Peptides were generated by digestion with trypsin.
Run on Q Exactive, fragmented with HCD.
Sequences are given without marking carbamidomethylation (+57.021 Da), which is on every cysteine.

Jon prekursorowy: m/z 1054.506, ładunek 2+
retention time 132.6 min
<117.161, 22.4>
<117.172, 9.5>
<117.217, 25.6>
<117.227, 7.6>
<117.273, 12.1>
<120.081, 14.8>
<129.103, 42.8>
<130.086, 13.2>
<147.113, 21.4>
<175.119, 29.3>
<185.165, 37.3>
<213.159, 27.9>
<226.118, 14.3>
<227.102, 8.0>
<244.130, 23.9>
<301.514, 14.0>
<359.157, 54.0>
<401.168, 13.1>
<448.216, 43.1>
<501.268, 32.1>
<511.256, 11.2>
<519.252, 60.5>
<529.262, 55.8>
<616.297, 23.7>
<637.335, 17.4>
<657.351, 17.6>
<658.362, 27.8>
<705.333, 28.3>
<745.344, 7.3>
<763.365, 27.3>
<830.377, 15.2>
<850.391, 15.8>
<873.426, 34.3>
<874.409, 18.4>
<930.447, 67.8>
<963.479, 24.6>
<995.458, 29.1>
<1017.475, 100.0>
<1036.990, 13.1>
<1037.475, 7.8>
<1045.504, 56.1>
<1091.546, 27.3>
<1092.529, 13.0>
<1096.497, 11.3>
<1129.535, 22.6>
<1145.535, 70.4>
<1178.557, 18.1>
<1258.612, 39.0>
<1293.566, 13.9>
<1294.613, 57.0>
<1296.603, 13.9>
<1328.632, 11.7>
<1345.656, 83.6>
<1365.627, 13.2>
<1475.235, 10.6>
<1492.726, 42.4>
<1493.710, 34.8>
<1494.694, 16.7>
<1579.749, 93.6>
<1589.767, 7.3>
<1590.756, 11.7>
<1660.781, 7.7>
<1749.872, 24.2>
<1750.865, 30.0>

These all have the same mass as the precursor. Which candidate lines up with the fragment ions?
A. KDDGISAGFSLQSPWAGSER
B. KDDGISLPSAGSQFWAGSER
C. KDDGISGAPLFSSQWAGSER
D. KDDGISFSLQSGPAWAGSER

D

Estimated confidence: almost certain
What each peak is:
- Imm-F, 120.081
- y1, 175.119
- b2-H2O, 226.118
- b2-NH3, 227.102
- b2, 244.130
- b3, 359.157
- DDGI internal, 401.168
- y4, 448.216
- a5, 501.268
- b5-H2O, 511.256
- y5, 519.252
- b5, 529.262
- b6, 616.297
- y6, 705.333
- b7-H2O, 745.344
- b7, 763.365
- b8, 850.391
- y8, 873.426
- y9, 930.447
- b9, 963.479
- y10, 1017.475
- p-H2O++, 1045.504
- b10, 1091.546
- y11, 1145.535
- b11, 1178.557
- y12, 1258.612
- y13-NH3, 1328.632
- y13, 1345.656
- y14, 1492.726
- y15, 1579.749
- b15, 1589.767
- b16, 1660.781
- y17, 1749.872
- y17 iso1, 1750.865